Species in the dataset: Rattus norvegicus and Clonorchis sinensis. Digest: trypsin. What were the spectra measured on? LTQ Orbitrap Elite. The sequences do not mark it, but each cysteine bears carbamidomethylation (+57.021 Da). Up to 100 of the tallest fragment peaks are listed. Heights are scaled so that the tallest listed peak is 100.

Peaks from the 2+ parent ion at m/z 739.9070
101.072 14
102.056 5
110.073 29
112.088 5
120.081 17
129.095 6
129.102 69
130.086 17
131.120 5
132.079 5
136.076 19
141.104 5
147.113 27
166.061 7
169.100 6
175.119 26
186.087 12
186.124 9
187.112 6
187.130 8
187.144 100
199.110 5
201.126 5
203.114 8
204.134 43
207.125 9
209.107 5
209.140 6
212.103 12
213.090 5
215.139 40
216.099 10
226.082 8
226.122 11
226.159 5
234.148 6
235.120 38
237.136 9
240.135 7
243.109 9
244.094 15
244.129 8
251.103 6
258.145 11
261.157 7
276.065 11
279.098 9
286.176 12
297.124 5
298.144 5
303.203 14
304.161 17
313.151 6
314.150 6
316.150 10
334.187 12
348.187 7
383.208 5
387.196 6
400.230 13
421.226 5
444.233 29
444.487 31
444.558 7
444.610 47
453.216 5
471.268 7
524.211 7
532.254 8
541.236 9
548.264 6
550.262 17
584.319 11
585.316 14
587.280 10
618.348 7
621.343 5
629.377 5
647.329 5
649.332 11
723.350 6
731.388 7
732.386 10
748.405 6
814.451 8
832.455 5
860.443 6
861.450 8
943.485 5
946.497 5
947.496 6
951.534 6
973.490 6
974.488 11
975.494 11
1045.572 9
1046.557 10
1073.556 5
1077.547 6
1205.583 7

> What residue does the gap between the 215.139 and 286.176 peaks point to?
It works out to 71.037, which fits alanine (A) (residue mass 71.037).

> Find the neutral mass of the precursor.
Take the m/z, subtract 1.00728, multiply what remains by 2, and you get 1477.799 Da.

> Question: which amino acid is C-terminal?
It is lysine (K).

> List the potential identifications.
* TIANQPHVSEVVGK - 99%

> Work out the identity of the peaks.
147.113 -> y1, 204.134 -> y2, 303.203 -> y3, 618.348 -> y6, 951.534 -> y9, 215.139 -> b2, 286.176 -> b3, 861.450 -> b8, 129.102 -> y1-H2O, 130.086 -> y1-NH3, 186.124 -> y2-H2O, 187.144 -> a2, 731.388 -> precursor-NH3 2+, 316.150 -> int. VSE, 334.187 -> int. PHV, 550.262 -> int. PHVSE, 649.332 -> int. PHVSEV, 101.072 -> immonium Q, 102.056 -> immonium E, 110.073 -> immonium H

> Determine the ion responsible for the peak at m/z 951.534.
At m/z 951.534 the ion is y9, which denotes the last 9 residues (PHVSEVVGK), charge 1+.

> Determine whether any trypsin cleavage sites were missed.
No missed sites.

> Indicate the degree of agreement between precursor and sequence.
Theoretical m/z = 739.9017, thus error = +7.1 ppm.

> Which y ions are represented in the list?
y1, y2, y3, y6 and y9.